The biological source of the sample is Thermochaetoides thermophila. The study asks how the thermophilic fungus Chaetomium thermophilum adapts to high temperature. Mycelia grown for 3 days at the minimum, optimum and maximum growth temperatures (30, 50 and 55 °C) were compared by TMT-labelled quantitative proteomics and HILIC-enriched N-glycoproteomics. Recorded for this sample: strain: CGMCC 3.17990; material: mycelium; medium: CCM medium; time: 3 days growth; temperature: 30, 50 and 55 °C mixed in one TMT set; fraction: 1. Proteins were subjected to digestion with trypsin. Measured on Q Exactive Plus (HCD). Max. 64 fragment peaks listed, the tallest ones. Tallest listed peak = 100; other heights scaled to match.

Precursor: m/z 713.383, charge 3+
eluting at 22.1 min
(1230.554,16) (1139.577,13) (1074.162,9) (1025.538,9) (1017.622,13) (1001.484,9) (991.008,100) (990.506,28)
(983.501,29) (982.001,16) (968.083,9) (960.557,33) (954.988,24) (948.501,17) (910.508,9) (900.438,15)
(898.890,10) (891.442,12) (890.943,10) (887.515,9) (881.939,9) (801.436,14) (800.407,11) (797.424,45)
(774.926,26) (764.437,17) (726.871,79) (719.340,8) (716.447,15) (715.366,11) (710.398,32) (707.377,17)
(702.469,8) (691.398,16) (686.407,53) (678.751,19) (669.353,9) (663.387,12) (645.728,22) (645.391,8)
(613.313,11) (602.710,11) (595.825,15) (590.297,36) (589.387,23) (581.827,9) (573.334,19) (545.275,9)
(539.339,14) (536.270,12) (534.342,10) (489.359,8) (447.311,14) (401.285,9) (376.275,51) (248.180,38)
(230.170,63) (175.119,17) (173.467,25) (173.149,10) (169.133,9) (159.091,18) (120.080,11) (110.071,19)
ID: (tmt)-GTSDENK(tmt)FDFYK(tmt)
Estimated confidence: almost certain, 99%
PTMs: a TMT 6/10/11-plex tag on the N-terminus, a TMT 6/10/11-plex tag on K7 and a TMT 6/10/11-plex tag on K12; Monoisotopic mass: 2137.1300 Da; Share of listed intensity explained: 36%; Bond coverage: 7 of 11; Protein's organism: Chaetomium thermophilum; Precursor neutral mass: 2137.127 Da
Interpreted peaks: y1 = 376.275; y2 = 539.339; y3 = 686.407; y4 = 801.436; y5 = 948.501; y7²⁺ = 710.398; y8²⁺ = 774.926; b4 = 590.297; b5 = 719.340; b7²⁺ = 595.825; b8²⁺ = 669.353; b9²⁺ = 726.871; b10²⁺ = 800.407; b11²⁺ = 881.939; p-H2O³⁺ = 707.377; Imm-F = 120.080; tag ion = 230.170